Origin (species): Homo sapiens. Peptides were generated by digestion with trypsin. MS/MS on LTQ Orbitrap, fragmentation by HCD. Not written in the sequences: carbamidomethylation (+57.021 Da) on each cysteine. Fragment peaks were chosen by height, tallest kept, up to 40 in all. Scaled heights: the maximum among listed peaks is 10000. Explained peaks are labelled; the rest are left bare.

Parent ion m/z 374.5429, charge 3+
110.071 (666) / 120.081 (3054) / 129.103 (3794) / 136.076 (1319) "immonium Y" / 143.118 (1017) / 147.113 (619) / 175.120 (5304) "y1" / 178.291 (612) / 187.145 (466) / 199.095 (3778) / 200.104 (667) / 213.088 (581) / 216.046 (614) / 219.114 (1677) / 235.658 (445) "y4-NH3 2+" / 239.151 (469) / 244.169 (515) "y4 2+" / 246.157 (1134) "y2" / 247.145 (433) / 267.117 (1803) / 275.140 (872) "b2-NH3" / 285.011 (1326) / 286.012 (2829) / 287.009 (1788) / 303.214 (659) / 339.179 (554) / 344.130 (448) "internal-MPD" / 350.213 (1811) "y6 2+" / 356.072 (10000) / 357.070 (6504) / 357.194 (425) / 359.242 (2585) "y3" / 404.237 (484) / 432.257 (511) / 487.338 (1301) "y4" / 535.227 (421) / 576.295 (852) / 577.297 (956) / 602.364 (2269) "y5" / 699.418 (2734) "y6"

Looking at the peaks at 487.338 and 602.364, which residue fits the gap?
A gap of 115.026 fits aspartate (D), residue mass 115.027.

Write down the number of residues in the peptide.
Its length is 9 residues.

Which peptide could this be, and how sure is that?
1. KYMPDKLAR (99%)